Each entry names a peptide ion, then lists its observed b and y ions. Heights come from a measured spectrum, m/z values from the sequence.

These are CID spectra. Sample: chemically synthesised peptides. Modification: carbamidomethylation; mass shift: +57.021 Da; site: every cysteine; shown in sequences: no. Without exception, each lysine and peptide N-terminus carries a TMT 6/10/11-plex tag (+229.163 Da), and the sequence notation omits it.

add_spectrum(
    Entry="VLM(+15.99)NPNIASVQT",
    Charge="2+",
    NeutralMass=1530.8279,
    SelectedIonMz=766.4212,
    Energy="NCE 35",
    peak_list=[(248.124, 19, "y2+"), (329.239, 21, "b1+"), (347.193, 3, "y3+"), (434.225, 10, "y4+"), (442.323, 2, "b2+"), (505.262, 13, "y5+"), (589.358, 6, "b3+"), (618.346, 5, "y6+"), (703.401, 14, "b4+"), (829.441, 10, "y8+"), (914.497, 8, "b6+"), (943.484, 6, "y9+"), (1027.581, 51, "b7+"), (1098.618, 37, "b8+"), (1185.650, 17, "b9+"), (1203.604, 21, "y11+"), (1284.718, 100, "b10+")]
)

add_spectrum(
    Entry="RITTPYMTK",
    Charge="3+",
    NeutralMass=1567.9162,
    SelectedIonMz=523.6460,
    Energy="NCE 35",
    peak_list=[(193.639, 6, "b1++"), (300.705, 6, "b3++"), (304.686, 3, "y3++"), (351.229, 18, "b4++"), (376.276, 44, "y1+"), (386.271, 6, "b1+"), (399.755, 9, "b5++"), (434.744, 15, "y5++"), (477.323, 100, "y2+"), (481.287, 76, "b6++"), (485.267, 3, "y6++"), (546.807, 53, "b7++"), (597.331, 12, "b8++"), (608.364, 76, "y3+"), (701.451, 9, "b4+"), (771.427, 18, "y4+"), (868.480, 21, "y5+"), (961.567, 12, "b6+"), (969.528, 3, "y6+")]
)

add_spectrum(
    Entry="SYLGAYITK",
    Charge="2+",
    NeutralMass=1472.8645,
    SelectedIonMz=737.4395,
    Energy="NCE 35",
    peak_list=[(317.202, 21, "b1+"), (376.276, 30, "y1+"), (377.239, 6, "y4++"), (477.323, 56, "y2+"), (480.266, 52, "b2+"), (590.407, 43, "y3+"), (593.350, 56, "b3+"), (650.371, 41, "b4+"), (721.408, 45, "b5+"), (753.471, 48, "y4+"), (824.508, 25, "y5+"), (881.529, 100, "y6+"), (884.472, 58, "b6+"), (994.613, 43, "y7+"), (997.556, 37, "b7+"), (1098.603, 18, "b8+"), (1157.677, 25, "y8+")]
)

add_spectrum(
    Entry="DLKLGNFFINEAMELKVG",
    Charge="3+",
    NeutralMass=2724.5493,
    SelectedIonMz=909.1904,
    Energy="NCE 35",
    peak_list=[(345.197, 10, "b1+"), (458.281, 26, "b2+"), (488.789, 4, "y7++"), (493.326, 6, "b5++"), (532.366, 16, "y3+"), (550.347, 26, "b6++"), (553.310, 2, "y8++"), (610.331, 20, "y9++"), (623.882, 26, "b7++"), (645.450, 30, "y4+"), (697.416, 22, "b8++"), (740.408, 8, "y11++"), (753.958, 50, "b9++"), (774.492, 100, "y5+"), (810.979, 62, "b10++"), (813.942, 40, "y12++"), (815.539, 22, "b3+"), (870.963, 80, "y13++"), (875.501, 92, "b11++"), (928.623, 4, "b4+"), (956.016, 6, "y15++"), (976.570, 36, "y7+"), (1041.061, 52, "b14++"), (1097.603, 14, "b15++"), (1099.688, 4, "b6+"), (1105.612, 8, "y8+"), (1134.645, 10, "y16++"), (1191.187, 28, "y17++"), (1219.655, 22, "y9+"), (1246.756, 46, "b7+"), (1276.232, 14, "b16++"), (1332.740, 20, "y10+"), (1393.824, 8, "b8+"), (1479.808, 4, "y11+"), (1506.908, 4, "b9+")]
)

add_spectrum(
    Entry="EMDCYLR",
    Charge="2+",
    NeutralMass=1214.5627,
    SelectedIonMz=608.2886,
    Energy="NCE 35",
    peak_list=[(175.119, 17, "y1+"), (288.203, 8, "y2+"), (306.152, 4, "y4++"), (359.213, 74, "b1+"), (451.266, 12, "y3+"), (490.253, 84, "b2+"), (605.280, 16, "b3+"), (611.297, 8, "y4+"), (726.324, 12, "y5+"), (765.311, 60, "b4+"), (857.364, 41, "y6+"), (928.374, 100, "b5+"), (1041.458, 72, "b6+")]
)

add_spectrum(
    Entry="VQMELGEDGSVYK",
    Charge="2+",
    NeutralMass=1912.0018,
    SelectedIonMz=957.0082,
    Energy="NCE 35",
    peak_list=[(329.239, 10, "b1+"), (376.276, 15, "y1+"), (457.297, 16, "b2+"), (539.339, 24, "y2+"), (588.338, 12, "b3+"), (638.407, 8, "y3+"), (717.380, 42, "b4+"), (725.440, 4, "y4+"), (782.461, 100, "y5+"), (830.464, 28, "b5+"), (887.486, 11, "b6+"), (897.488, 19, "y6+"), (1016.528, 17, "b7+"), (1026.531, 6, "y7+"), (1083.552, 34, "y8+"), (1131.555, 81, "b8+"), (1188.577, 4, "b9+"), (1196.636, 23, "y9+"), (1275.609, 7, "b10+"), (1325.679, 11, "y10+"), (1374.677, 8, "b11+"), (1456.719, 11, "y11+"), (1537.741, 9, "b12+"), (1584.778, 8, "y12+")]
)

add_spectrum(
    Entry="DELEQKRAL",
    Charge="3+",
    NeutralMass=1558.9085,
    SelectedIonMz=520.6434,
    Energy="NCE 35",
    peak_list=[(203.139, 2, "y2+"), (345.197, 37, "b1+"), (359.240, 2, "y3+"), (474.240, 55, "b2+"), (487.303, 17, "y6++"), (543.845, 57, "y7++"), (587.324, 47, "b3+"), (601.345, 28, "b6++"), (608.367, 100, "y8++"), (679.396, 2, "b7++"), (714.914, 5, "b8++"), (716.366, 62, "b4+"), (844.425, 5, "b5+")]
)

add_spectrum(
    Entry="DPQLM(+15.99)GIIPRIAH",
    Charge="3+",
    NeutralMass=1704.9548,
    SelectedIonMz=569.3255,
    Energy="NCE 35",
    peak_list=[(227.114, 1, "y2+"), (248.653, 2, "y4++"), (297.180, 7, "y5++"), (345.197, 18, "b1+"), (353.722, 6, "y6++"), (410.264, 5, "y7++"), (438.774, 6, "y8++"), (442.250, 2, "b2+"), (496.299, 3, "y4+"), (512.292, 20, "y9++"), (593.352, 61, "y5+"), (681.390, 14, "y12++"), (683.393, 29, "b4+"), (683.889, 10, "b10++"), (706.436, 39, "y6+"), (740.431, 9, "b11++"), (775.950, 100, "b12++"), (819.520, 5, "y7+"), (830.428, 9, "b5+"), (876.541, 25, "y8+"), (887.449, 21, "b6+"), (1000.534, 7, "b7+"), (1023.577, 3, "y9+"), (1113.618, 3, "b8+")]
)

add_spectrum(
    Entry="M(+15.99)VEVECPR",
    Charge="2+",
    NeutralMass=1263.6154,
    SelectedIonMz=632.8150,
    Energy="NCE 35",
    peak_list=[(377.206, 20, "b1+"), (432.202, 100, "y3+"), (605.317, 40, "b3+"), (660.313, 80, "y5+"), (789.356, 40, "y6+"), (833.428, 80, "b5+"), (888.424, 60, "y7+"), (993.458, 20, "b6+")]
)